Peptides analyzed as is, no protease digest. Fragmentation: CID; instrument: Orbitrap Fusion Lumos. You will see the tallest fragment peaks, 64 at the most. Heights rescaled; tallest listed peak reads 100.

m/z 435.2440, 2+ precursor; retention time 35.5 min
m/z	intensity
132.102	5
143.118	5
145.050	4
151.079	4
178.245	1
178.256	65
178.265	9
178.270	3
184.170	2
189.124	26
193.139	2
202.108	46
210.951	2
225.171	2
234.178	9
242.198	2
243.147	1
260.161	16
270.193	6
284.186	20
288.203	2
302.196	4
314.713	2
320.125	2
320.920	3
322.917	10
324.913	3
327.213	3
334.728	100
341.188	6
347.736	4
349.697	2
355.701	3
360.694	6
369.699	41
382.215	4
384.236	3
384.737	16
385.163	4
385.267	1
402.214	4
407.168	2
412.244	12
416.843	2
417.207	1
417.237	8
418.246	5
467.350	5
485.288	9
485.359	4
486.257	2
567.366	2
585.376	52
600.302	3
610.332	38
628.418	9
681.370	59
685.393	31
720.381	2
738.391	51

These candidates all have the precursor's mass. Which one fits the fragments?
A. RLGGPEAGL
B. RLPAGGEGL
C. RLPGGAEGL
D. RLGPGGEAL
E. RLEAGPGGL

Option: A; peptide: RLGGPEAGL.

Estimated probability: 99%
Identified fragments:
ion	m/z
y(1)	132.102
y(2)	189.124
a(2)	242.198
y(3)	260.161
b(2)	270.193
b(3)	327.213
b(7) 2+	341.188
b(8)-H2O 2+	360.694
b(8) 2+	369.699
b(4)	384.236
y(5)	486.257
y(7)	600.302
b(6)	610.332
b(7)	681.370
b(8)-H2O	720.381
b(8)	738.391